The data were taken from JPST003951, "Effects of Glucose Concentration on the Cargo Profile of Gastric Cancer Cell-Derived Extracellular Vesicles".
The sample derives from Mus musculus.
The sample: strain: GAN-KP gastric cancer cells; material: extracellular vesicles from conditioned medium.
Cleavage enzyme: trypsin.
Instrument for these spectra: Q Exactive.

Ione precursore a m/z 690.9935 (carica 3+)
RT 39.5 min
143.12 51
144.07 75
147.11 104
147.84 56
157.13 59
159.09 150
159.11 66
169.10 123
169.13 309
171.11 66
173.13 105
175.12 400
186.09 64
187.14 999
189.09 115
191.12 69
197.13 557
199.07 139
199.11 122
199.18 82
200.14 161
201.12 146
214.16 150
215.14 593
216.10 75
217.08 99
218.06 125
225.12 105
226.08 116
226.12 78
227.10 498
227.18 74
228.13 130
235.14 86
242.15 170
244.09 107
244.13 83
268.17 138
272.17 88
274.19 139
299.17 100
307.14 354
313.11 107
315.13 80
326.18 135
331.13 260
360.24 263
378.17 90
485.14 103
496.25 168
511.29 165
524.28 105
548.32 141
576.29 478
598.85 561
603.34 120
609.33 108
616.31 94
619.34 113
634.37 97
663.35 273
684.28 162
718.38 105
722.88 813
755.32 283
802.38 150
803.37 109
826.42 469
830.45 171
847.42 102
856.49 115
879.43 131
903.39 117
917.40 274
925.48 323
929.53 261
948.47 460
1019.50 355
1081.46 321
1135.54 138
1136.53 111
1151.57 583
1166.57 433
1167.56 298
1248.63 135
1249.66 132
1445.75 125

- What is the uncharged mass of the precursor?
  First m/z − 1.00728, then × 3: 2069.959 Da.

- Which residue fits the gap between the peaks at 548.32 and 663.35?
  A gap of 115.03 fits aspartate (D), residue mass 115.03.

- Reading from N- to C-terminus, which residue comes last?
  K = lysine.

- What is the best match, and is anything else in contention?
  QLGC[Carbamidomethyl]QDAFPEVYDKIC[Carbamidomethyl]K (very strong)

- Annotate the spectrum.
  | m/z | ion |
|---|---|
| 147.11 | y1 |
| 214.16 | a2 |
| 225.12 | b2-NH3 |
| 242.15 | b2 |
| 299.17 | b3 |
| 307.14 | y2 |
| 315.13 | int QDA |
| 378.17 | int VYD |
| 548.32 | y4 |
| 576.29 | y9 2+ |
| 663.35 | y5 |
| 684.28 | b6-H2O |
| 755.32 | b7-H2O |
| 826.42 | y6 |
| 925.48 | y7 |
| 1151.57 | y9 |

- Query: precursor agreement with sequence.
  Theoretical m/z = 690.9923, thus error = +1.7 ppm.

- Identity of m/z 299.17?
  What appears at m/z 299.17 is b3, namely the first 3 residues (QLG), charge 1+.

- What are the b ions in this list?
  b2 and b3.

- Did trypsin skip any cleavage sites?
  1 skipped, after K14.